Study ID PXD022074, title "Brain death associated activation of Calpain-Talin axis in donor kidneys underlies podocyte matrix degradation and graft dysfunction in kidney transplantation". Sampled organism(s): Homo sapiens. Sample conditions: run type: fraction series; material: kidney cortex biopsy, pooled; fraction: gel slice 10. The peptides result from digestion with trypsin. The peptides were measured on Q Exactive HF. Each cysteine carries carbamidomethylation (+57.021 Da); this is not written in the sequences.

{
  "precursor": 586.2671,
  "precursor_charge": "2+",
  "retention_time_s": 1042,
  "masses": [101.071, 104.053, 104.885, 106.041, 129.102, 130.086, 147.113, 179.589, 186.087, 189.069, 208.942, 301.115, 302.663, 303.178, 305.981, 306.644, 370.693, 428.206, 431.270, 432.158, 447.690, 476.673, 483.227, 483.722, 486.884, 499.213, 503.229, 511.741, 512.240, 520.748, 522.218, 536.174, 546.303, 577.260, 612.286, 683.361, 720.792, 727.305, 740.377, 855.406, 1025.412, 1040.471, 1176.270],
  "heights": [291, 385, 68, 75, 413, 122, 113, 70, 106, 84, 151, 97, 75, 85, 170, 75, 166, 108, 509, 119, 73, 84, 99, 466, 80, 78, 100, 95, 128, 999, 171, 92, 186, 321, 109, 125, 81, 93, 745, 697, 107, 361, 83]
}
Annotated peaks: 147.113 = y1; 431.270 = y4; 546.303 = y5; 683.361 = y6; 740.377 = y7; 370.693 = y7++; 855.406 = y8; 428.206 = y8++; 1040.471 = y10; 520.748 = y10++; 189.069 = b2; 432.158 = b4; 1025.412 = b10; 129.102 = y1-H2O; 130.086 = y1-NH3; 483.227 = y9-H2O++; 483.722 = y9-NH3++; 511.741 = y10-H2O++; 512.240 = y10-NH3++; 577.260 = p-H2O++; 186.087 = int GQ; 301.115 = int GQD; 101.071 = Q immonium; 104.053 = M immonium
Possible identities: {"MGQDGHDRGAK": "very strong"}
Mods: none
Precursor error: -0.3 ppm
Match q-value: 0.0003
Source protein: Methylmalonyl-CoA mutase, mitochondrial (MMUT, P22033)
Protein positions: 622-632
Species: Homo sapiens
Precursor neutral mass: 1170.520 Da
Order not shown by the fragments: R8-A10